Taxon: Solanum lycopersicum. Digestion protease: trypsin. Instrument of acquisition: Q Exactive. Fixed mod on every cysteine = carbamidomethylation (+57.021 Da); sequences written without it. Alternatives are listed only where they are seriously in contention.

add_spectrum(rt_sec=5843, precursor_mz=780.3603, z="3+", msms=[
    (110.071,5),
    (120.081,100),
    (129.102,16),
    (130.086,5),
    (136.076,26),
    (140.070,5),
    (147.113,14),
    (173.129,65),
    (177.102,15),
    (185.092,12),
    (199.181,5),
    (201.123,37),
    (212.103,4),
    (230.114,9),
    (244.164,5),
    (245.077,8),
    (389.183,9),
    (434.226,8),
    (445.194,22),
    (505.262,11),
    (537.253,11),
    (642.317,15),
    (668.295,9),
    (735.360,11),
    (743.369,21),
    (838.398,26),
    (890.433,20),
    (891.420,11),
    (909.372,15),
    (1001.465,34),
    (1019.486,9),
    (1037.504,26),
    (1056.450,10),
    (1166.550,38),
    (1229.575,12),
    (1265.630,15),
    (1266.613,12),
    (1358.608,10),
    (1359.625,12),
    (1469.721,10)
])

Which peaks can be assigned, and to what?
147.113: y1 | 434.226: y4 | 505.262: y5 | 642.317: y6 | 743.369: y7 | 890.433: y8 | 1037.504: y9 | 1166.550: y10 | 1265.630: y11 | 1469.721: y13 | 735.360: y13++ | 230.114: b2 | 129.102: y1-H2O | 130.086: y1-NH3 | 1019.486: y9-H2O | 212.103: b2-H2O | 909.372: b9-H2O | 1056.450: b10-H2O | 110.071: immonium H | 120.081: immonium F | 136.076: immonium Y

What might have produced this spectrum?
#1 QTGFSEGYGFVEFFTHASAEK 99%

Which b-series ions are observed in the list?
b2.

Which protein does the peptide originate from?
RRM domain-containing protein (A0A3Q7G6V3), residues 151 to 171.

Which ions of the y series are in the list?
y1, y4, y5, y6, y7, y8, y9, y10, y11 and y13.

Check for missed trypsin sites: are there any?
It has none.